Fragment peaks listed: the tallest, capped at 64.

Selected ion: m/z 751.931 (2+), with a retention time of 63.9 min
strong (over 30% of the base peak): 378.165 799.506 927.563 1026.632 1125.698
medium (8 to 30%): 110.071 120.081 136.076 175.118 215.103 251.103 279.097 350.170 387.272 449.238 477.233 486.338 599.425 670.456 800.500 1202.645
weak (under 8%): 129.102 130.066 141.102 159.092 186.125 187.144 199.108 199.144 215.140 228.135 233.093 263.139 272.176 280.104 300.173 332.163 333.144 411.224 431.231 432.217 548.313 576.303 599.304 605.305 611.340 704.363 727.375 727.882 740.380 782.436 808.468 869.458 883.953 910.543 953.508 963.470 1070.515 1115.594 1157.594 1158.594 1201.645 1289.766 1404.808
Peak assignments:
immonium Y: 136.08
y(1): 175.12
int(VV): 199.14
b(2): 215.10
int(VQ): 228.14
int(N(deam)Y-CO): 251.10
int(YV): 263.14
int(N(deam)Y): 279.10
a(3): 350.17
b(3): 378.17
y(3): 387.27
a(4): 449.24
b(4): 477.23
y(4): 486.34
b(5): 576.30
y(5): 599.43
y(6): 670.46
b(6): 704.36
y(7): 799.51
y(8)-NH3: 910.54
y(8): 927.56
y(9): 1026.63
y(10): 1125.70
Top hit: VN(deam)YVVQEAIVVIR - almost certain
Cleavages seen: 10 of 12; Protein match: AP-2 complex subunit beta (AP2B1, P63010); Protein positions: 403-415; Residues the ladder does not order: V1-N2, V11-I12

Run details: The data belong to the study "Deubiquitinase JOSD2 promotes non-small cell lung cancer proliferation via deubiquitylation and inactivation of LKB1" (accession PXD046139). Sampled organism(s): Homo sapiens. Conditions of this sample: material: cell lysate affinity pull-down. Enzyme used for proteolysis: trypsin. Spectra were acquired by HCD fragmentation; the instrument was Q Exactive Plus.